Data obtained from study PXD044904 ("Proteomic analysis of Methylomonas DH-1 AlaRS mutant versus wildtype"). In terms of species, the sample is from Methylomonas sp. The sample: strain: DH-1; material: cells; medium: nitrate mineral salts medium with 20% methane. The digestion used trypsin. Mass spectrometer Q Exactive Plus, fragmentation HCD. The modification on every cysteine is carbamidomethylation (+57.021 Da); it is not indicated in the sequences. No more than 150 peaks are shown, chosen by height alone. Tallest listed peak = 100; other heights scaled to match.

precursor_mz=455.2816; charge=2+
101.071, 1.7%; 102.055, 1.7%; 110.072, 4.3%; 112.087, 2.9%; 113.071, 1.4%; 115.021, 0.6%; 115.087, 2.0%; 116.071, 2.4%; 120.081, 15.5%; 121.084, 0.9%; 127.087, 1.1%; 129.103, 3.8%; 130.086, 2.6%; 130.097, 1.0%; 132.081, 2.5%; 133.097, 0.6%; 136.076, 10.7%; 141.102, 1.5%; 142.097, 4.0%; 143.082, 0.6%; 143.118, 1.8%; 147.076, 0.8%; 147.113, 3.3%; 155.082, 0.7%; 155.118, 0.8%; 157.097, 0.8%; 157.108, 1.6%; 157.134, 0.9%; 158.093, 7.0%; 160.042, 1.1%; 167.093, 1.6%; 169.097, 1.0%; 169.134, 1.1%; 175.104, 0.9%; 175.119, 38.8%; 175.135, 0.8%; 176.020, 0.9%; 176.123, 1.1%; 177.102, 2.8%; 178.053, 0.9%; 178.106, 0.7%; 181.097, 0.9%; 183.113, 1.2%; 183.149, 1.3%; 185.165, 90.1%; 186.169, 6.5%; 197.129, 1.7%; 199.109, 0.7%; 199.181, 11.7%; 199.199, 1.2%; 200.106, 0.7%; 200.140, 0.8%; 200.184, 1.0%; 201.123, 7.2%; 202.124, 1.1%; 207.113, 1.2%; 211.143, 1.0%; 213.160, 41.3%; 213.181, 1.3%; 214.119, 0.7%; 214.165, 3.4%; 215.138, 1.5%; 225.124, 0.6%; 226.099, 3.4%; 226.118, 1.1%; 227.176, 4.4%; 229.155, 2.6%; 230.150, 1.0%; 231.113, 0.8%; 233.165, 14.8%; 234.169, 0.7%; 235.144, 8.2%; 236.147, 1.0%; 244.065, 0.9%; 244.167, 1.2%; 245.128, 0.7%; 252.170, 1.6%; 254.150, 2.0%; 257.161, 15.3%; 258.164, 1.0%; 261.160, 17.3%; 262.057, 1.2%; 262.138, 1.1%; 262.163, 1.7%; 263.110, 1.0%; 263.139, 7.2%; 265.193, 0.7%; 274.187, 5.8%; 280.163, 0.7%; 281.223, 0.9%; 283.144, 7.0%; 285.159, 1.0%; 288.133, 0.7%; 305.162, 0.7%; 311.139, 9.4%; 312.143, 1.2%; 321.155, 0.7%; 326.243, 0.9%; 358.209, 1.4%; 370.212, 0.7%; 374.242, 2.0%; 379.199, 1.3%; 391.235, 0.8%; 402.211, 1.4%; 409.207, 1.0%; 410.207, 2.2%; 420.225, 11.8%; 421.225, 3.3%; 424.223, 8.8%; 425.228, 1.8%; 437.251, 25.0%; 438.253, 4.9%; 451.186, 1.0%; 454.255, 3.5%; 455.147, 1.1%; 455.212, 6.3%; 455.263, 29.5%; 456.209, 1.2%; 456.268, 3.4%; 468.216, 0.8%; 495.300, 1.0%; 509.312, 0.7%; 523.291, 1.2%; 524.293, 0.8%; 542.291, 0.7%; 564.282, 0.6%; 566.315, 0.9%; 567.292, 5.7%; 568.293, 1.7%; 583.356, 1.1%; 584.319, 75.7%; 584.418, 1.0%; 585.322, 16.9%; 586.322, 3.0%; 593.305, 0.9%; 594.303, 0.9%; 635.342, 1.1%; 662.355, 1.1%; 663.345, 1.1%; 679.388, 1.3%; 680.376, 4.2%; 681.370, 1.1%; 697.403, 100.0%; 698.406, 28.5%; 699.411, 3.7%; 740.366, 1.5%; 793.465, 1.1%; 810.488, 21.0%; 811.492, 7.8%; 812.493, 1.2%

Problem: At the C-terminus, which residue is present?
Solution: Arginine, i.e. R.

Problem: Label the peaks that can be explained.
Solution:
mz,ion
175.119,y1
274.187,y2
437.251,y3
584.319,y4
697.403,y5
810.488,y6
213.160,b2
326.243,b3
157.108,y1-H2O
158.093,y1-NH3
257.161,y2-NH3
420.225,y3-NH3
567.292,y4-NH3
680.376,y5-NH3
793.465,y6-NH3
185.165,a2
199.181,int. LI-CO
227.176,int. LI
233.165,int. IF-CO
235.144,int. YV-CO
261.160,int. IF
263.139,int. YV
283.144,int. FY-CO
311.139,int. FY
374.242,int. LIF
410.207,int. FYV
424.223,int. IFY
523.291,int. IFYV
112.087,immonium R-NH3
120.081,immonium F
136.076,immonium Y
121.084,immonium F isotope
176.123,y1 isotope
186.169,a2 isotope
214.165,b2 isotope
234.169,int. IF-CO isotope
236.147,int. YV-CO isotope
258.164,y2-NH3 isotope
262.163,int. IF isotope
312.143,int. FY isotope
421.225,y3-NH3 isotope
425.228,int. IFY isotope
438.253,y3 isotope
524.293,int. IFYV isotope
568.293,y4-NH3 isotope
585.322,y4 isotope
586.322,y4 2nd isotope
698.406,y5 isotope
699.411,y5 2nd isotope
811.492,y6 isotope
812.493,y6 2nd isotope

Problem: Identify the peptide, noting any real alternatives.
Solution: VLIFYVR [99%]

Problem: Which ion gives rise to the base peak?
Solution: The ion observed at m/z 697.403 is y5. It represents the last 5 residues (IFYVR), charge 1+.

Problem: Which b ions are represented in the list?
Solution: b2 and b3.

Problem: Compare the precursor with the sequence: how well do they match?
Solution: Expected m/z 455.2815; deviation +0.3 ppm.

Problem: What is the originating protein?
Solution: Nitrite reductase large subunit (A1353_08805, A0A177MMA0, Methylomonas methanica), residues 735 to 741 (other genes whose proteins hold it: 7).